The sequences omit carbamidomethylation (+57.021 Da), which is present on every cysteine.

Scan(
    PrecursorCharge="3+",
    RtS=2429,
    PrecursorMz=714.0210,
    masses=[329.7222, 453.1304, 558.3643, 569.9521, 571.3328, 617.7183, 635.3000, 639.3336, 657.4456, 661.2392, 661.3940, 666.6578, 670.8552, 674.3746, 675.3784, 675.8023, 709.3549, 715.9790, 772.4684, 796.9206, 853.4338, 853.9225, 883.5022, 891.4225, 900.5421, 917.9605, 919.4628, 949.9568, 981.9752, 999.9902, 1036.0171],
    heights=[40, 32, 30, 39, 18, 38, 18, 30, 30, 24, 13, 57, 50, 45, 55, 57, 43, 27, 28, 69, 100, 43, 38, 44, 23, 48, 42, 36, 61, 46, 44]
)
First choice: AAYENDEGRYAQDVAALKR - fairly high, 90%
Modifications: none
Molecular formula: C91H142N28O32
Monoisotopic mass: 2139.0345 Da
Share of listed intensity explained: 36%
Bonds covered: 8 of 18
Protein: Protein involved in gliding motility SprD (SAMN05444388_108159, A0A1M5RII7)
Order not shown by the fragments: N5-E7, G8-A11, A15-R19
Peak labels: 558.3643 y5, 657.4456 y6, 666.6578 y17^3, 674.3746 y12^2, 675.8023 b12-18^2, 772.4684 y7, 853.4338 y15^2, 883.5022 y8-17, 900.5421 y8, 917.9605 y16^2

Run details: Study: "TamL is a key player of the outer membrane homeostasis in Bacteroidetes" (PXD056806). The analysed material came from Flavobacterium johnsoniae. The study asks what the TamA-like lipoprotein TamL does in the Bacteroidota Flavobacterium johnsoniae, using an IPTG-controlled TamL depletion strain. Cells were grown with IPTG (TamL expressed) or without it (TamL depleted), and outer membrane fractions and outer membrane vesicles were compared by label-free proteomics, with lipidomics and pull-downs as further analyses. Conditions of this sample: medium: CYE medium. Digestion: trypsin. Tandem mass spectra were obtained on timsTOF Pro.